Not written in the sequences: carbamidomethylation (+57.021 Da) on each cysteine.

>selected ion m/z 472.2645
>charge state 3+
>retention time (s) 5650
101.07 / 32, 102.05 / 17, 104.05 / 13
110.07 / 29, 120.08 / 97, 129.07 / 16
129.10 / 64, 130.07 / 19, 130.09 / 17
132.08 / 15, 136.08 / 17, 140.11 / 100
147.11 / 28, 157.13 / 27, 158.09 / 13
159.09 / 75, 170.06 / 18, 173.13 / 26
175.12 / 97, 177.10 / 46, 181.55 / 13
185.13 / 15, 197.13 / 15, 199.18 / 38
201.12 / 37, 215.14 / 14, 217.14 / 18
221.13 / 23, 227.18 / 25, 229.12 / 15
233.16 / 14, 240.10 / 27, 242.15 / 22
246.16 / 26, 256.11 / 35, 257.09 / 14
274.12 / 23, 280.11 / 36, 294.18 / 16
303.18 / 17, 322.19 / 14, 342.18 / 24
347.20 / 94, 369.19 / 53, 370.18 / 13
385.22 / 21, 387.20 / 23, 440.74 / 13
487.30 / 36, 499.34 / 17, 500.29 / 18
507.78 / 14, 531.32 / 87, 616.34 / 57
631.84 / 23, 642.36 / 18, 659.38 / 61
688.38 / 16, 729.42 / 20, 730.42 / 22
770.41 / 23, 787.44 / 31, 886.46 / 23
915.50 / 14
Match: WSLLQQQK[+56.0262]TAR
Conf.: 0.90
Lower-ranked matches: none
Modifications: propionylation on K8 | Elemental formula: C63H103N19O18 | Calculated monoisotopic mass: 1413.7728 Da | Mass error: -0.8 ppm | Matched intensity: 38% | Protein match: Keratin, type II cytoskeletal 8 (KRT8, P05787) | Organism: Homo sapiens
What each peak is: {"175.12": "y1", "347.20": "y3", "531.32": "y4", "159.09": "imm W", "659.38": "y5", "369.19": "b3-H2O", "256.11": "b2-H2O", "101.07": "imm Q", "787.44": "y6", "246.16": "y2", "274.12": "b2", "387.20": "b3", "770.41": "y6-NH3", "385.22": "y6-H2O^2+", "642.36": "y5-NH3", "500.29": "b4", "915.50": "y7", "158.09": "y1-NH3"}

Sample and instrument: Organisms in this study: Escherichia coli and Homo sapiens. Sample details: strain: A549; material: cells; treatment: 4% formaldehyde fixation; dose: 1 mM labeling reagent; time: 30 min labeling; medium: Ham's F-12K with 10% FBS. Proteins were cut into peptides with trypsin. Spectra from Orbitrap Eclipse, fragmentation method HCD.